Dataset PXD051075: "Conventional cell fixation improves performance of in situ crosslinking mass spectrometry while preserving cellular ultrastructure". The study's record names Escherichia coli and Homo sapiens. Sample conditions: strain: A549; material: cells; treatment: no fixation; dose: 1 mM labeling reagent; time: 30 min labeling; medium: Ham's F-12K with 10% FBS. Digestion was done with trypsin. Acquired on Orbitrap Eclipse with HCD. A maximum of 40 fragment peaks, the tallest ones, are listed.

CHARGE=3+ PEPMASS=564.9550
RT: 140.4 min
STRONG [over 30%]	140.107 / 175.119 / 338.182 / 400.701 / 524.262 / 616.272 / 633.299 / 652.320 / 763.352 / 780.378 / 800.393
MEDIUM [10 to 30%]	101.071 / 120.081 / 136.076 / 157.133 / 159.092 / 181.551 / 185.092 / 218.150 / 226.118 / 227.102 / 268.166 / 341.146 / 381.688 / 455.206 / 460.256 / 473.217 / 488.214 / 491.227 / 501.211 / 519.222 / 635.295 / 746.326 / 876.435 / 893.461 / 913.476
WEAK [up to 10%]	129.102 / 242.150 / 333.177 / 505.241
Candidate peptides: {"DPQFQK(+56.03)LQQWYR": 0.90}
Theoretical neutral mass: 1691.8420 Da; Precursor error: +0.7 ppm; Share of listed intensity explained: 70%; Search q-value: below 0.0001; Protein match: Glucose-6-phosphate isomerase (GPI, P06744); Protein positions: 7-18; Neutral mass: 1691.843 Da; Order not shown by the fragments: D1-Q3
Fragment matches: 101.071 is imm. Q | 120.081 is imm. F | 136.076 is imm. Y | 159.092 is imm. W | 175.119 is y1 | 185.092 is a2 | 226.118 is int(PQ) | 242.150 is int(LQ) | 338.182 is y2 | 341.146 is b3 | 400.701 is b6^2 | 460.256 is int(FQK(+56.03)) | 488.214 is b4 | 524.262 is y3 | 616.272 is b5 | 635.295 is y4-17 | 652.320 is y4 | 763.352 is y5-17 | 780.378 is y5 | 800.393 is b6 | 876.435 is y6-17 | 893.461 is y6 | 913.476 is b7